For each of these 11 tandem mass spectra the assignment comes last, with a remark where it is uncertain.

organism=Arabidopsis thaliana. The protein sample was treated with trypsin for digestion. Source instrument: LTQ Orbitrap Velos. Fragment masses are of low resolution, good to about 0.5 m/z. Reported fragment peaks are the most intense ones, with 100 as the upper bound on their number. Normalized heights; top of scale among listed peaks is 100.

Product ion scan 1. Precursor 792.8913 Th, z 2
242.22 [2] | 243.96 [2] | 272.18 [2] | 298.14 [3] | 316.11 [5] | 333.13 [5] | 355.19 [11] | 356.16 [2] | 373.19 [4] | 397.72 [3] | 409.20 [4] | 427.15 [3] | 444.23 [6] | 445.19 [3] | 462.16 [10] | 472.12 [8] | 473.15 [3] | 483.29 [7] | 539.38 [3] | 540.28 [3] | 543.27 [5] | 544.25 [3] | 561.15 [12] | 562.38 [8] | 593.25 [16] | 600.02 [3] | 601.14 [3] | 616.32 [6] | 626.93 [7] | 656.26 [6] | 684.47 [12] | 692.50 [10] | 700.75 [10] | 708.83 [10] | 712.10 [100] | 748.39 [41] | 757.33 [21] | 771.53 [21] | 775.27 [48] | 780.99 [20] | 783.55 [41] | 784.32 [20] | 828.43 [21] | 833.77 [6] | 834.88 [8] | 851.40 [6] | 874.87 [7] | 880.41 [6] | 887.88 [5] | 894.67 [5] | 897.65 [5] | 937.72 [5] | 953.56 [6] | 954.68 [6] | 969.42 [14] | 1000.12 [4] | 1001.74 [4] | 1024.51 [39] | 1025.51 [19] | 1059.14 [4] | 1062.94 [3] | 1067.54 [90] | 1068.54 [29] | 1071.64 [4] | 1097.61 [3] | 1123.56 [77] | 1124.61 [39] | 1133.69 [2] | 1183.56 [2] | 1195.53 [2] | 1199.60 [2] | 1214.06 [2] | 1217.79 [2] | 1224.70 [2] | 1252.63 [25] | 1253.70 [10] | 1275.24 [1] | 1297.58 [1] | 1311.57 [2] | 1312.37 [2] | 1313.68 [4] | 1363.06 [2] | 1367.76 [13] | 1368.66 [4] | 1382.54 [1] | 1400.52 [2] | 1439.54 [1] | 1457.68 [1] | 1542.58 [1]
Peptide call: ALSTS[Formyl]KPDPVVEDQA, probability 90%
Elemental formula: C67H109N17O27 | Mass error: +0.1 ppm | Share of listed intensity explained: 46% | Backbone bonds with an ion: 10 of 14
Fragment annotation: 333.13 (y3+), 462.16 (y4+), 561.15 (y5+), 757.33 (y7+), 969.42 (y9+), 1097.61 (y10+), 1313.68 (y12+), 700.75 (y13++), 272.18 (b3+), 373.19 (b4+), 616.32 (b6+), 828.43 (b8+), 1024.51 (b10+), 1123.56 (b11+), 1252.63 (b12+), 1367.76 (b13+), 684.47 (b13++), 316.11 (y3-NH3+), 444.23 (y4-H2O+), 543.27 (y5-H2O+), 1195.53 (y11-NH3+), 355.19 (b4-H2O+), 1224.70 (a12+), 748.39 (b14++ or y14-H2O++), 783.55 (precursor-H2O++), 1025.51 (b10+ 13C), 1124.61 (b11+ 13C), 1253.70 (b12+ 13C), 1368.66 (b13+ 13C)

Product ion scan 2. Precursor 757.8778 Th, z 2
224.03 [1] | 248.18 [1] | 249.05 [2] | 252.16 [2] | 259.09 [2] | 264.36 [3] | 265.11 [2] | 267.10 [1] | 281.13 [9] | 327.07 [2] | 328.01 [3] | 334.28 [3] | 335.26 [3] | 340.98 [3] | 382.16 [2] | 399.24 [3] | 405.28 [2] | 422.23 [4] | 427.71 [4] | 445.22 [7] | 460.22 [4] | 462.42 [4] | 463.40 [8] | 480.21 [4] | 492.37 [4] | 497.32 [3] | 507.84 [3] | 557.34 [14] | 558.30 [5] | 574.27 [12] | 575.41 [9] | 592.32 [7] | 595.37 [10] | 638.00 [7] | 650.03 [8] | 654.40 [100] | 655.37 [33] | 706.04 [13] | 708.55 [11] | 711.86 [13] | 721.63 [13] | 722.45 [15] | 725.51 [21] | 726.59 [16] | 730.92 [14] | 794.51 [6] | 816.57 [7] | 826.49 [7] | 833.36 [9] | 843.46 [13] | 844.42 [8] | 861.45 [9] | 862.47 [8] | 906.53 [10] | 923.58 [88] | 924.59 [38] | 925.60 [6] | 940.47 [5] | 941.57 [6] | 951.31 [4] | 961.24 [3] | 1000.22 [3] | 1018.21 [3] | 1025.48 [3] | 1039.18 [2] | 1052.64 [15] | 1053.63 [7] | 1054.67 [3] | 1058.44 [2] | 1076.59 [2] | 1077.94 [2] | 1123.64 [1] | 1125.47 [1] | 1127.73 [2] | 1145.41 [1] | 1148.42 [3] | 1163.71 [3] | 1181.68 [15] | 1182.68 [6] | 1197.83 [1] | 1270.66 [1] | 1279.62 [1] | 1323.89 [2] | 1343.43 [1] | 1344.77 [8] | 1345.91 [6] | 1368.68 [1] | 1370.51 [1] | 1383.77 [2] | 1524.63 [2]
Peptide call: [Acetyl]-KYEEPTAPPPSTR, probability 90%
Elemental formula: C67H103N17O23 | Mass error: -0.1 ppm | Share of listed intensity explained: 64% | Backbone bonds with an ion: 9 of 12
Fragment annotation: 460.22 (y4+), 557.34 (y5+), 654.40 (y6+), 328.01 (y6++), 725.51 (y7+), 826.49 (y8+), 923.58 (y9+), 462.42 (y9++), 1052.64 (y10+), 1181.68 (y11+), 1344.77 (y12+), 334.28 (b2+), 463.40 (b3+), 592.32 (b4+), 861.45 (b7+), 708.55 (y7-NH3+), 906.53 (y9-NH3+), 1163.71 (y11-H2O+), 445.22 (b3-H2O+), 574.27 (b4-H2O+), 843.46 (b7-H2O+), 940.47 (b8-H2O+), 941.57 (b8-NH3+), 558.30 (y5+ 13C), 655.37 (y6+ 13C), 924.59 (y9+ 13C), 1053.63 (y10+ 13C), 1182.68 (y11+ 13C), 1345.91 (y12+ 13C)

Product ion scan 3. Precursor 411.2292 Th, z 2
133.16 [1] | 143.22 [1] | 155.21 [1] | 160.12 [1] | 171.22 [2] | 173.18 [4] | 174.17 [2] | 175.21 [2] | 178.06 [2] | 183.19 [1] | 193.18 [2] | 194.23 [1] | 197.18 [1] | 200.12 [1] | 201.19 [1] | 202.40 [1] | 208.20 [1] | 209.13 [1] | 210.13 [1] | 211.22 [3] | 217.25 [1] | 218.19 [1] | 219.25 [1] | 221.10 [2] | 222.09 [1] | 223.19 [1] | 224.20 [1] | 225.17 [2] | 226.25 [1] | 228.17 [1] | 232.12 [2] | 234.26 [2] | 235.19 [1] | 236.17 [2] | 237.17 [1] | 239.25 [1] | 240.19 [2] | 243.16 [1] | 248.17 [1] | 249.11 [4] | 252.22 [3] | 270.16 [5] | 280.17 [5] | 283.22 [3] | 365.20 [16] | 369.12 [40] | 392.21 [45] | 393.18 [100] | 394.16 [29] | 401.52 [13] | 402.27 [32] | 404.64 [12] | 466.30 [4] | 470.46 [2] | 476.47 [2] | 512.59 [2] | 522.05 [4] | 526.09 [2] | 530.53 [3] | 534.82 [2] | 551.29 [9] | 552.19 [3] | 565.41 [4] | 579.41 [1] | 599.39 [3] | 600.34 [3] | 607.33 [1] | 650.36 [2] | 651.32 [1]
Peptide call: LGVVYDR, probability 80%; alternatively anything else, probability 20%
Fragment annotation: 171.22 (b2+), 270.16 (b3+), 369.12 (b4+), 252.22 (b3-H2O+), 402.27 (precursor-H2O++)

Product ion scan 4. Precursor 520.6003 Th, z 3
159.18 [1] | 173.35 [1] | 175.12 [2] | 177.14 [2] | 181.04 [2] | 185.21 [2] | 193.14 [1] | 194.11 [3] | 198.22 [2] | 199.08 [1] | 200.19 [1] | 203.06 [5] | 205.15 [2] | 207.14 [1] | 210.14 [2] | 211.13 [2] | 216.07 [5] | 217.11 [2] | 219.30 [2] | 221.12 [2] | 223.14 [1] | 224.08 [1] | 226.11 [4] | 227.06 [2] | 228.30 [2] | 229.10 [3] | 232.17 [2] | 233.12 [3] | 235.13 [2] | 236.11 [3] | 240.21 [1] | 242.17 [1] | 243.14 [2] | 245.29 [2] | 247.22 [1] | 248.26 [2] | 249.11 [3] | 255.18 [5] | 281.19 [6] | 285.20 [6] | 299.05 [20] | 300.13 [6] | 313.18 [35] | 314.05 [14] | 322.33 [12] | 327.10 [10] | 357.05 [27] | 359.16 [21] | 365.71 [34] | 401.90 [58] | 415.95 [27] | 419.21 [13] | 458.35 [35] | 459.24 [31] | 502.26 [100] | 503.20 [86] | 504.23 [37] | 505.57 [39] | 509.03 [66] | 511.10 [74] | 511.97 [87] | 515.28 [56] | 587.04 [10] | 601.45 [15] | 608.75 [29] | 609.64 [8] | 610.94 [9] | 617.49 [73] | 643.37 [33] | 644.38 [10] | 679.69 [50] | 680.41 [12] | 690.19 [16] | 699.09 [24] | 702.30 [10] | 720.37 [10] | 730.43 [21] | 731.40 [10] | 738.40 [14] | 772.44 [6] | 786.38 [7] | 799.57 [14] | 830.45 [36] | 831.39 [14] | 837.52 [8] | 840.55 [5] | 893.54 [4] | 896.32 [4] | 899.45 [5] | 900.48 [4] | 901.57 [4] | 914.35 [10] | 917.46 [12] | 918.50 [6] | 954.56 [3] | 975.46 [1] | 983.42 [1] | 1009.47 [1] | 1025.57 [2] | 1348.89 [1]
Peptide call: YYKDFLSQGVRPS, probability 99%
Elemental formula: C72H106N18O21 | Mass error: +0.7 ppm | Share of listed intensity explained: 35% | Backbone bonds with an ion: 9 of 12 | Termini: one end was not made by the enzyme
Fragment annotation: 203.06 (y2+), 458.35 (y4+), 515.28 (y5+), 643.37 (y6+), 322.33 (y6++), 730.43 (y7+), 365.71 (y7++), 617.49 (y11++), 699.09 (y12++), 327.10 (b2+), 228.30 (b3++), 830.45 (b6+), 415.95 (b6++), 917.46 (b7+), 601.45 (b10++), 679.69 (b11++), 899.45 (b7-H2O+), 359.16 (y3+ or b5++), 644.38 (y6+ 13C), 731.40 (y7+ 13C), 831.39 (b6+ 13C), 918.50 (b7+ 13C)

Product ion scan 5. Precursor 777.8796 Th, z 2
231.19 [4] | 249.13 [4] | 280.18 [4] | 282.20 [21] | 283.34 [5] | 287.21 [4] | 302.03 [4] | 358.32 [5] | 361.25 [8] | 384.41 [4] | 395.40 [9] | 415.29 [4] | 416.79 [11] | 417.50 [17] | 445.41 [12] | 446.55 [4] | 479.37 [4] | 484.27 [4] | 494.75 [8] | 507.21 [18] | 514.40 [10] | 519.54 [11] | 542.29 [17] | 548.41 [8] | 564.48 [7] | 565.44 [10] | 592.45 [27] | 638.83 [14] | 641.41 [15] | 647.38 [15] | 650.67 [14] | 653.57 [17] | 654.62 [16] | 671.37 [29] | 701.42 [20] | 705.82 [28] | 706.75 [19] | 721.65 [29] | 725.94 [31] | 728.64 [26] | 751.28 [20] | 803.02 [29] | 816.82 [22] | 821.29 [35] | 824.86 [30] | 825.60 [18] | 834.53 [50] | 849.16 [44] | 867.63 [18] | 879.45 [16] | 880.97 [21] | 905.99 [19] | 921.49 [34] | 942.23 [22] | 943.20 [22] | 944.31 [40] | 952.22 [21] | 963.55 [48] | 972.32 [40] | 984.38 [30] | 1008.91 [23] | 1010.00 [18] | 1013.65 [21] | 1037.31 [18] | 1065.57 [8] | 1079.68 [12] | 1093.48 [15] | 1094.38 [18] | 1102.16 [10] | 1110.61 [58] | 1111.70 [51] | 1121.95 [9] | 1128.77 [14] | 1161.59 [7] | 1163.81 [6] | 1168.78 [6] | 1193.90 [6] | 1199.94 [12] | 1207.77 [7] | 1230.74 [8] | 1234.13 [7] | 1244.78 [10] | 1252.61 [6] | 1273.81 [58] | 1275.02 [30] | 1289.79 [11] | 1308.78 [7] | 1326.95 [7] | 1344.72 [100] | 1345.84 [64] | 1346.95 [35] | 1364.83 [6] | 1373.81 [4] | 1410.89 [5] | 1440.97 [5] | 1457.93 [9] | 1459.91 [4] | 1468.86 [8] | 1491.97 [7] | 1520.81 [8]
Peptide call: PIAYFEYEFFTK, probability 99%
Elemental formula: C79H103N13O20 | Mass error: +0.3 ppm | Share of listed intensity explained: 33% | Backbone bonds with an ion: 9 of 11 | Protein: EP1-like glycoprotein 3 (At1g78850, Q9ZVA4)
Fragment annotation: 395.40 (y3+), 542.29 (y4+), 671.37 (y5+), 834.53 (y6+), 963.55 (y7+), 1110.61 (y8+), 1273.81 (y9+), 1344.72 (y10+), 1457.93 (y11+), 282.20 (b3+), 445.41 (b4+), 592.45 (b5+), 1013.65 (b8+), 231.19 (y2-NH3+), 1289.79 (b10-H2O+), 564.48 (a5+), 446.55 (b4+ 13C), 1111.70 (y8+ 13C), 1345.84 (y10+ 13C)

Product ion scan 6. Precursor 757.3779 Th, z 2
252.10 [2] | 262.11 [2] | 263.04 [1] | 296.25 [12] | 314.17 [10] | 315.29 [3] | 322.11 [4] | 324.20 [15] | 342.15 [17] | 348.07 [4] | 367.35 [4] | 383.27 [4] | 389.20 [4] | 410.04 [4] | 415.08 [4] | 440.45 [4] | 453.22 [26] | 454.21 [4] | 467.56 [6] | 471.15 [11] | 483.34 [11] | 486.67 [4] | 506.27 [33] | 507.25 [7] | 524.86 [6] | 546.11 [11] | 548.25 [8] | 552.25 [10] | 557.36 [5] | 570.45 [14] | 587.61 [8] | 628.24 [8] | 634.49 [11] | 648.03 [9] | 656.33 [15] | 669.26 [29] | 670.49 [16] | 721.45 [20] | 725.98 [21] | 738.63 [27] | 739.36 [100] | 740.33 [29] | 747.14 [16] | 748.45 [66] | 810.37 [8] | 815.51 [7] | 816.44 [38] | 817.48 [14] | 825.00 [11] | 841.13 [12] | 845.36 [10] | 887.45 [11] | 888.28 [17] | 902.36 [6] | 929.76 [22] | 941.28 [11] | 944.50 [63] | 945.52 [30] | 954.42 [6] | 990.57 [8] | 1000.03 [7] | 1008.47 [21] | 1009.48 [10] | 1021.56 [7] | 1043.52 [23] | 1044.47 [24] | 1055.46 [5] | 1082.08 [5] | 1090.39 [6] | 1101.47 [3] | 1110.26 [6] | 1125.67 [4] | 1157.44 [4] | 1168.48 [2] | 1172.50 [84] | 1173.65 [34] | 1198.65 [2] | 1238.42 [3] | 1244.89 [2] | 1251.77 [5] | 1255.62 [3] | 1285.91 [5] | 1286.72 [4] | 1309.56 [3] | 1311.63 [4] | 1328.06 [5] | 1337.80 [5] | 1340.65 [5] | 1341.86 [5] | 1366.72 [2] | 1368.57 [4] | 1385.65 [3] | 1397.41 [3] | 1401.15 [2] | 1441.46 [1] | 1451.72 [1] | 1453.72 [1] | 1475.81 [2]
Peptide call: [Acetyl]-WIEVGAFYPFSR, probability 80%; alternatively anything else, probability 20%
Fragment annotation: 262.11 (y2+), 506.27 (y4+), 669.26 (y5+), 816.44 (y6+), 887.45 (y7+), 944.50 (y8+), 1043.52 (y9+), 1172.50 (y10+), 342.15 (b2+), 471.15 (b3+), 570.45 (b4+), 845.36 (b7+), 1008.47 (b8+), 634.49 (y11-H2O++), 324.20 (b2-H2O+), 453.22 (b3-H2O+), 552.25 (b4-H2O+), 990.57 (b8-H2O+), 314.17 (a2+), 1311.63 (a11+), 748.45 (precursor-H2O++), 507.25 (y4+ 13C), 817.48 (y6+ 13C), 945.52 (y8+ 13C), 1009.48 (b8+ 13C), 1173.65 (y10+ 13C)

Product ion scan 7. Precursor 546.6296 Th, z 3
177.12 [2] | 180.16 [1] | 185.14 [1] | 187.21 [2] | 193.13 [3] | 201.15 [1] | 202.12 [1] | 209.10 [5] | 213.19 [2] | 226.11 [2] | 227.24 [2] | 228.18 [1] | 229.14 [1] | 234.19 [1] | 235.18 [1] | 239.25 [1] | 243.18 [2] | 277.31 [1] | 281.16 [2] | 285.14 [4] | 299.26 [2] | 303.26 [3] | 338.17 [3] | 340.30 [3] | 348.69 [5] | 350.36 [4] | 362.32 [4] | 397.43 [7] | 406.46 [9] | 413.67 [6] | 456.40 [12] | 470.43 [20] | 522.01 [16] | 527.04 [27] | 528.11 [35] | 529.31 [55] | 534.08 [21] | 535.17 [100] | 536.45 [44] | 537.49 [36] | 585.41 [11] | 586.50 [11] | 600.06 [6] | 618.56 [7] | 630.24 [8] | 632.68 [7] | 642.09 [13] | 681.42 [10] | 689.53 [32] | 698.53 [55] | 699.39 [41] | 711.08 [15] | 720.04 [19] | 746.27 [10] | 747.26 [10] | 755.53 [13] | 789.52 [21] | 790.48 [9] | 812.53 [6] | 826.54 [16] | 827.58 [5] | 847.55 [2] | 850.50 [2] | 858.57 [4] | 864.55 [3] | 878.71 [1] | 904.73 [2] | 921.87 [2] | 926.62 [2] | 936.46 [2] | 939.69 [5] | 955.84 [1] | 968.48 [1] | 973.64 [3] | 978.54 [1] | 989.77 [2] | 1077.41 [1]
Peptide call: no peptide assigned

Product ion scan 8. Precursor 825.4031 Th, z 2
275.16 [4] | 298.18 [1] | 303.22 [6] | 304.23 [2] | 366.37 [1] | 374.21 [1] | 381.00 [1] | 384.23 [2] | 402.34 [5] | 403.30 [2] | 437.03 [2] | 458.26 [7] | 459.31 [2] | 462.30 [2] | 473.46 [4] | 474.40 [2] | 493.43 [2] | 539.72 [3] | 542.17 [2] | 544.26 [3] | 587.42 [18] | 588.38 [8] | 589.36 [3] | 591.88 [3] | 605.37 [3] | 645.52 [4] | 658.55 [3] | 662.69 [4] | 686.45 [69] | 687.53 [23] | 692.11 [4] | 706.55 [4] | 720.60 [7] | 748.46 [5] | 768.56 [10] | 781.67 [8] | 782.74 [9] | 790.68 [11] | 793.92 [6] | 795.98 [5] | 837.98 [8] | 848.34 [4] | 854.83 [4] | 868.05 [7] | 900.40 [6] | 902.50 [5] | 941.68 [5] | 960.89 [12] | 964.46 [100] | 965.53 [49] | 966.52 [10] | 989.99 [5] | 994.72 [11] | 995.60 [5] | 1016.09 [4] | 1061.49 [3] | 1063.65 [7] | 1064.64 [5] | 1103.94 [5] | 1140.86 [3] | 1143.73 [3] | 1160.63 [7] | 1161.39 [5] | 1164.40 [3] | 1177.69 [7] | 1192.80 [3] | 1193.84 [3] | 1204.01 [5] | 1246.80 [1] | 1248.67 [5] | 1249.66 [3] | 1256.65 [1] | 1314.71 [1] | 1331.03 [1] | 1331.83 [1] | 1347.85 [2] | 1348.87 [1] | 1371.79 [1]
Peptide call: [Delta:H(2)C(2)]-IYVANVPFDM[Oxidation]PADR, probability 90%
Mass error: -0.2 ppm | Share of listed intensity explained: 58% | Backbone bonds with an ion: 7 of 13 | Protein: UBP1-associated protein 2C (UBA2C, Q9LKA4)
Fragment annotation: 458.26 (y4+), 605.37 (y5+), 964.46 (y8+), 1063.65 (y9+), 1177.69 (y10+), 1248.67 (y11+), 303.22 (b2+), 402.34 (b3+), 473.46 (b4+), 587.42 (b5+), 686.45 (b6+), 1160.63 (y10-NH3+), 275.16 (a2+), 658.55 (a6+), 459.31 (y4+ 13C), 588.38 (b5+ 13C), 687.53 (b6+ 13C), 965.53 (y8+ 13C), 1064.64 (y9+ 13C), 1249.66 (y11+ 13C)

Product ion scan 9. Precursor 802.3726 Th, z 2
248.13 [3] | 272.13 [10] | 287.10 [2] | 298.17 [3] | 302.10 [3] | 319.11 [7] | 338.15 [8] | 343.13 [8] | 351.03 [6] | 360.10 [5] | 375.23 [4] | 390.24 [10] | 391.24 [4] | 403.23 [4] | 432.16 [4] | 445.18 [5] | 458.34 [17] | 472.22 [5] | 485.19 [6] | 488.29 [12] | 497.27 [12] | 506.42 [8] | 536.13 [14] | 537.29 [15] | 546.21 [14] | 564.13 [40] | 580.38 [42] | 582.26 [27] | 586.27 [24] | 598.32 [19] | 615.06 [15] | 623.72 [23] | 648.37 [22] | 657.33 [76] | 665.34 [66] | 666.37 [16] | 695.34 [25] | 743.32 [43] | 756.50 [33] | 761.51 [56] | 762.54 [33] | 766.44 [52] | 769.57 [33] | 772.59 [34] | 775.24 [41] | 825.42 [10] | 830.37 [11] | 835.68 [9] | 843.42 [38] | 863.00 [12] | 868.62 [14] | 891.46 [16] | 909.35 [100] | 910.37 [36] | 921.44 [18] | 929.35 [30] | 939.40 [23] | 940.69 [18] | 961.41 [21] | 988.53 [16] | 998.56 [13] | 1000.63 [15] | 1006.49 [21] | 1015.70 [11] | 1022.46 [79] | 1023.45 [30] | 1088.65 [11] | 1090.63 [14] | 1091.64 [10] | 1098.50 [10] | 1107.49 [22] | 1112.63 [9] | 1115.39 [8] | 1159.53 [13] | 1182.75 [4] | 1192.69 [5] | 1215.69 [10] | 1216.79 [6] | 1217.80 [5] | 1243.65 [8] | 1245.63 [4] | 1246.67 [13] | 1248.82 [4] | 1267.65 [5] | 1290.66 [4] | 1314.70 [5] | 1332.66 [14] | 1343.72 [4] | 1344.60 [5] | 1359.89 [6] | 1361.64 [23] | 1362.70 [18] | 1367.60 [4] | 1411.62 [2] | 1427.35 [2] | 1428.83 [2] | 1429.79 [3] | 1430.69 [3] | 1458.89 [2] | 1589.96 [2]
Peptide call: [Acetyl]-SLDSHIEDQFASGR, probability 85%; alternatively anything else, probability 15%
Elemental formula: C67H102N20O26 | Mass error: +2.0 ppm | Share of listed intensity explained: 37% | Backbone bonds with an ion: 10 of 13
Fragment annotation: 319.11 (y3+), 390.24 (y4+), 537.29 (y5+), 665.34 (y6+), 909.35 (y8+), 1022.46 (y9+), 1159.53 (y10+), 580.38 (y10++), 1246.67 (y11+), 623.72 (y11++), 1361.64 (y12+), 445.18 (b4+), 582.26 (b5+), 695.34 (b6+), 939.40 (b8+), 1429.79 (b13+), 302.10 (y3-NH3+), 648.37 (y6-NH3+), 1343.72 (y12-H2O+), 921.44 (b8-H2O+), 1267.65 (b11-H2O+), 1411.62 (b13-H2O+), 666.37 (y6+ 13C), 910.37 (y8+ 13C), 1023.45 (y9+ 13C), 1362.70 (y12+ 13C), 1430.69 (b13+ 13C)

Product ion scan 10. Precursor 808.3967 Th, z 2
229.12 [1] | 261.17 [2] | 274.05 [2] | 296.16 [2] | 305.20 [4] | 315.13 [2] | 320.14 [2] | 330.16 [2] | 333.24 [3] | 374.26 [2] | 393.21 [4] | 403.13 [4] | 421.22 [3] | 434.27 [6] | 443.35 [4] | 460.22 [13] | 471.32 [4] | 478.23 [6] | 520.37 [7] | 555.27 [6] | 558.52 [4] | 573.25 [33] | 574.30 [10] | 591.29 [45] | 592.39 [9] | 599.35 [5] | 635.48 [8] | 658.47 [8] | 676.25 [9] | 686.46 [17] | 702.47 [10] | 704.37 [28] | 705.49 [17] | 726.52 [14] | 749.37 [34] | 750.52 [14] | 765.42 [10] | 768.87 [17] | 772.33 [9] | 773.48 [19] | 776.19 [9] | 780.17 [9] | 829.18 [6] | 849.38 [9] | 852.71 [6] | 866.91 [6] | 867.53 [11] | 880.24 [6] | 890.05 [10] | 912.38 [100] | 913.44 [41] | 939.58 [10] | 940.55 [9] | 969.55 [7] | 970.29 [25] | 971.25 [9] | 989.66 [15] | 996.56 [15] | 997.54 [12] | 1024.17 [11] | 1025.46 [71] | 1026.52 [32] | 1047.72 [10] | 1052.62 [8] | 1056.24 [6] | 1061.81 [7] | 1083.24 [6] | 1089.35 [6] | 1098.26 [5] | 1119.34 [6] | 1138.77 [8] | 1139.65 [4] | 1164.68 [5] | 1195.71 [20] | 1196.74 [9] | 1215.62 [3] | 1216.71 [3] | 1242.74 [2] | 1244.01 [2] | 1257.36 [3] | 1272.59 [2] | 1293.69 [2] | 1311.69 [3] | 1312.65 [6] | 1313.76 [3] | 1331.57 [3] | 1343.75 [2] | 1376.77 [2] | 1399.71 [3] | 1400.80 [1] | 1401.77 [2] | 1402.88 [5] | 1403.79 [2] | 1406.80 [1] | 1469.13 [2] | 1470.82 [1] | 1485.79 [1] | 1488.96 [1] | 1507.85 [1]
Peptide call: [Acetyl]-SSGFGLIYDTVESAK, probability 80%; alternatively anything else, probability 20%
Fragment annotation: 305.20 (y3+), 434.27 (y4+), 749.37 (y7+), 912.38 (y8+), 1025.46 (y9+), 1138.77 (y10+), 1195.71 (y11+), 1399.71 (y13+), 421.22 (b4+), 478.23 (b5+), 591.29 (b6+), 704.37 (b7+), 867.53 (b8+), 1311.69 (b12+), 403.13 (b4-H2O+), 460.22 (b5-H2O+), 573.25 (b6-H2O+), 686.46 (b7-H2O+), 849.38 (b8-H2O+), 1164.68 (b11-H2O+), 1293.69 (b12-H2O+), 393.21 (a4+), 574.30 (b6-H2O+ 13C), 592.39 (b6+ 13C), 750.52 (y7+ 13C), 913.44 (y8+ 13C), 1026.52 (y9+ 13C), 1139.65 (y10+ 13C), 1196.74 (y11+ 13C), 1400.80 (y13+ 13C)

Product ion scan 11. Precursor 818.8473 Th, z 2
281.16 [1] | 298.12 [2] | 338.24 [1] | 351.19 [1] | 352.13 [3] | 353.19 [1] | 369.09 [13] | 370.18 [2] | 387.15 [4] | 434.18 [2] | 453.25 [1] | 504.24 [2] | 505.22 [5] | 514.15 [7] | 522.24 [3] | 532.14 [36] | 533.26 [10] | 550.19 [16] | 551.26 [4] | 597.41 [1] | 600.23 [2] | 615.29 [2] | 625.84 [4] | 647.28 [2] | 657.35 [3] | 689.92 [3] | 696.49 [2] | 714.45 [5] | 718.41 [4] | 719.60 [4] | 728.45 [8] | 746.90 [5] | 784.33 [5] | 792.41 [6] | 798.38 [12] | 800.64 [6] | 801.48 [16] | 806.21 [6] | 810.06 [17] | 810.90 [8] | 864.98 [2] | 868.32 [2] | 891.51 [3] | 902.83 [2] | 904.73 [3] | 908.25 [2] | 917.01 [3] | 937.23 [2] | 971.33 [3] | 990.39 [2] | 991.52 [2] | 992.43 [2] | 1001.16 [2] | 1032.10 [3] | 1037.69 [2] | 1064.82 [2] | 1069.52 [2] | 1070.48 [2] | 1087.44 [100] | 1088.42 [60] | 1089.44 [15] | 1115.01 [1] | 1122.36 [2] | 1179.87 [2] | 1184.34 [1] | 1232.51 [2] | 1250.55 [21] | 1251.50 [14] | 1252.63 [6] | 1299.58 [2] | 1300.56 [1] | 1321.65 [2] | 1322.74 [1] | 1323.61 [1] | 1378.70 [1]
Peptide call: SGGGGAYPSSST[Formyl]FDRY, probability 70%; alternatively SGGGGAYPSSS[Formyl]TFDRY, probability 10%; alternatively anything else, probability 20%
Fragment annotation for the leading candidate: 990.39 (y8+), 1087.44 (y9+), 1250.55 (y10+), 625.84 (y10++), 1321.65 (y11+), 689.92 (y12++), 718.41 (y13++), 746.90 (y14++), 387.15 (b6+), 550.19 (b7+), 647.28 (b8+), 908.25 (b11+), 1299.58 (b14+), 728.45 (b15++), 798.38 (y6-H2O+), 298.12 (b5-H2O+), 369.09 (b6-H2O+), 532.14 (b7-H2O+), 522.24 (a7+), 810.06 (precursor-H2O++), 370.18 (b6-H2O+ 13C), 533.26 (b7-H2O+ 13C), 551.26 (b7+ 13C), 991.52 (y8+ 13C), 1088.42 (y9+ 13C), 1251.50 (y10+ 13C), 1300.56 (b14+ 13C), 1322.74 (y11+ 13C)